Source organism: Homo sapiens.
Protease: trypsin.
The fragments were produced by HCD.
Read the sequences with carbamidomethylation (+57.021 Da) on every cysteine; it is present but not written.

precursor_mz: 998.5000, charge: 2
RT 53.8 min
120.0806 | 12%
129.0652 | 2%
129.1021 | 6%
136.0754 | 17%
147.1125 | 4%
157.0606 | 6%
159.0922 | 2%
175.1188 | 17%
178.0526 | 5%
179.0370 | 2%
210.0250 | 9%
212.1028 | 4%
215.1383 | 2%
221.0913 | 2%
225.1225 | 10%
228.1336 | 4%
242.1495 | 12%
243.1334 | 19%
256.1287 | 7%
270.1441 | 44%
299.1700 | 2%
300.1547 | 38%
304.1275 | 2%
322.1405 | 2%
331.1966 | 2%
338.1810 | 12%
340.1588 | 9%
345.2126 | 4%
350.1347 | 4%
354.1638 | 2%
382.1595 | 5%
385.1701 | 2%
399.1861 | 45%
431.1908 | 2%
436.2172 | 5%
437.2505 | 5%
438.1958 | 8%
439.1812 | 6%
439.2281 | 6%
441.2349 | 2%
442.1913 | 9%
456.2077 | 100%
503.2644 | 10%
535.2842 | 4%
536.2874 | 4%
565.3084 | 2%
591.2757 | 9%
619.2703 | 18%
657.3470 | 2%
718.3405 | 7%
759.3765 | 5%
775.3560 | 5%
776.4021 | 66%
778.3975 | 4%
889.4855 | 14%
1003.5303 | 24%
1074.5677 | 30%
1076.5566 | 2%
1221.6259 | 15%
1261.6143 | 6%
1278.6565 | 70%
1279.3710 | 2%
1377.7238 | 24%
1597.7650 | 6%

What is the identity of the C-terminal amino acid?
Arginine, R.

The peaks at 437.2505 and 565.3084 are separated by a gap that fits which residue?
The two peaks differ by 128.0579; this matches glutamine (Q), residue mass 128.0586.

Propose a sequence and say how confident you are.
[Acetyl]-NLEGYVGFANLPNQVYR (99%)

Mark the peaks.
456.2077 -> b4; 1278.6565 -> y11; 776.4021 -> y6; 399.1861 -> b3; 270.1441 -> b2; 300.1547 -> LEG internal; 1074.5677 -> y9; 1377.7238 -> y12; 1003.5303 -> y8; 243.1334 -> LE internal; 619.2703 -> b5; 175.1188 -> y1; 136.0754 -> imm Y; 1221.6259 -> y10; 889.4855 -> y7; 242.1495 -> a2; 338.1810 -> y2; 120.0806 -> imm F; 225.1225 -> LE-18 internal; 591.2757 -> a5; 340.1588 -> PNQ internal; 438.1958 -> b4-18; 718.3405 -> b6; 157.0606 -> b1; 439.2281 -> NLPN internal; 439.1812 -> b4-17; 759.3765 -> y6-17; 775.3560 -> b7; 437.2505 -> y3; 382.1595 -> b3-17; 228.1336 -> NL internal; 350.1347 -> EGY internal; 212.1028 -> PN internal; 299.1700 -> ANL internal; 215.1383 -> LE-28 internal; 565.3084 -> y4; 129.0652 -> a1; 221.0913 -> GY internal

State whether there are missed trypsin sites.
No missed cleavages.

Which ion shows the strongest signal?
The m/z 456.2077 peak is b4, meaning the first 4 residues (NLEG), charge 1+.

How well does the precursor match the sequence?
m/z calculated: 998.4998. Resulting error: +0.2 ppm.

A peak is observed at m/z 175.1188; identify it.
What appears at m/z 175.1188 is y1, namely the last residue (R), charge 1+.